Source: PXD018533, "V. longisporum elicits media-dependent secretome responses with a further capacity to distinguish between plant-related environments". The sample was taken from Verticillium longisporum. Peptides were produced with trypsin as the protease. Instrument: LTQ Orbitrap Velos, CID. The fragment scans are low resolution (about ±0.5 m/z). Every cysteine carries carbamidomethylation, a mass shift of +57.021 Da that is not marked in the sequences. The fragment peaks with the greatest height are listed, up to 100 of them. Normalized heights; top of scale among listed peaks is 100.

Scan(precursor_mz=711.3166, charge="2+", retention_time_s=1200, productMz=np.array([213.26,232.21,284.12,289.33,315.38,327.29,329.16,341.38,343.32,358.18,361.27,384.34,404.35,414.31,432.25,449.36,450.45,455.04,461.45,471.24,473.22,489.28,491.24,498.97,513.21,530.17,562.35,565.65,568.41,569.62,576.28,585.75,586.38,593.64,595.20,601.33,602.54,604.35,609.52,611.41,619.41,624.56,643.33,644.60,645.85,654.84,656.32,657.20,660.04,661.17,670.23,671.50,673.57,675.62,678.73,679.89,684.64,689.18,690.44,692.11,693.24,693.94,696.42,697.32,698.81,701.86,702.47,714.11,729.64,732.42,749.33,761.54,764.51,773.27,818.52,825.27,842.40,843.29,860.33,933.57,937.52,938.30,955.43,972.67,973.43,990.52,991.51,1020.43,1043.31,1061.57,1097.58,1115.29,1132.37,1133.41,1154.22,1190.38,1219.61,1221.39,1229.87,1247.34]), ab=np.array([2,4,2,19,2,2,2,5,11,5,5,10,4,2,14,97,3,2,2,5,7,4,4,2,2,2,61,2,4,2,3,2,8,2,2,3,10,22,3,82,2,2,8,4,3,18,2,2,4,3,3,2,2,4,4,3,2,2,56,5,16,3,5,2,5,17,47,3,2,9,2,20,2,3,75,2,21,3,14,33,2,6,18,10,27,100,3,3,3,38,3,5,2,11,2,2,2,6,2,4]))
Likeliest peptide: LSCAGDGAQICGGR
P(correct): 99%
Chemical formula: C54H92N20O21S2
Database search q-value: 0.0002
Source protein: WSC domain-containing protein like (HYQ45_015285, A0A8I2Z8U6)
Residues: 298-311
Protein's organism: Verticillium longisporum
Order not shown by the fragments: G13-R14
Fragment ions: [(232.21, "y2"), (289.33, "y3"), (343.32, "b3-H2O"), (361.27, "b3"), (404.35, "a4"), (414.31, "b4-H2O"), (432.25, "b4"), (449.36, "y4"), (450.45, "y4 M+1"), (471.24, "b5-H2O"), (489.28, "b5"), (562.35, "y5"), (576.28, "a6"), (586.38, "b6-H2O"), (602.54, "y12-H2O++"), (604.35, "b6"), (611.41, "y12++"), (643.33, "b7-H2O"), (654.84, "y13++"), (690.44, "y6"), (702.47, "precursor-H2O++"), (732.42, "b8"), (761.54, "y7"), (818.52, "y8"), (842.40, "b9-H2O"), (843.29, "b9-H2O M+1"), (860.33, "b9"), (933.57, "y9"), (955.43, "b10-H2O"), (973.43, "b10 or y10-NH3"), (990.52, "y10"), (991.51, "y10 M+1"), (1061.57, "y11"), (1133.41, "b11")]